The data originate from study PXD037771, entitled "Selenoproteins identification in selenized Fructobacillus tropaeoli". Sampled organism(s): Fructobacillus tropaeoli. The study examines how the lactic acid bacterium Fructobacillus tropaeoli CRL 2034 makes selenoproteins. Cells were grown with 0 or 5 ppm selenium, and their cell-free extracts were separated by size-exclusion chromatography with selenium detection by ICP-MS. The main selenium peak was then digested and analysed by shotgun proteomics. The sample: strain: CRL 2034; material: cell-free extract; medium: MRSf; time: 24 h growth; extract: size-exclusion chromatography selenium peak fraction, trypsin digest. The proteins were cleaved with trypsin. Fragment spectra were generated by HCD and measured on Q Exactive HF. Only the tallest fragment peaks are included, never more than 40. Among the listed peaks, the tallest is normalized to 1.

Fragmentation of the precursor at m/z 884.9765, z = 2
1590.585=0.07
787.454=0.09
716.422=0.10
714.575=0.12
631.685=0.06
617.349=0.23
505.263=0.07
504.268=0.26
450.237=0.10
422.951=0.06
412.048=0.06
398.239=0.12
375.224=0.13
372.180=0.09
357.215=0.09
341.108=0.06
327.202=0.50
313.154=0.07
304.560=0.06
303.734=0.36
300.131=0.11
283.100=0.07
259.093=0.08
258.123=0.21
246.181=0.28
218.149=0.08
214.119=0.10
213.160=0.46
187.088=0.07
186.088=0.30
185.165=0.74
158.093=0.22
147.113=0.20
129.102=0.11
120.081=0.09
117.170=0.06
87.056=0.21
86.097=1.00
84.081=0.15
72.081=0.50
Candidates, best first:
1. LVNANQDVQAVIEEVK [very high]
Formula: C76H129N21O27 | Mass error: +1.0 ppm | Bond coverage: 10 of 15 | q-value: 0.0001 | Protein: Thymidylate kinase (tmk, A0A3F3HCI9) | Taxon: Fructobacillus tropaeoli | Order not shown by the fragments: L1-V2, N5-Q9
Assigned peaks:
* 147.113 = y1
* 246.181 = y2
* 375.224 = y3
* 504.268 = y4
* 617.349 = y5
* 716.422 = y6
* 787.454 = y7
* 213.160 = b2
* 327.202 = b3
* 398.239 = b4
* 129.102 = y1-18
* 357.215 = y3-18
* 185.165 = a2
* 158.093 = int. NA-28
* 186.088 = int. NA
* 214.119 = int. VN
* 259.093 = int. EE
* 300.131 = int. NAN
* 72.081 = Imm-V
* 84.081 = Imm-K-17
* 86.097 = Imm-L/I
* 87.056 = Imm-N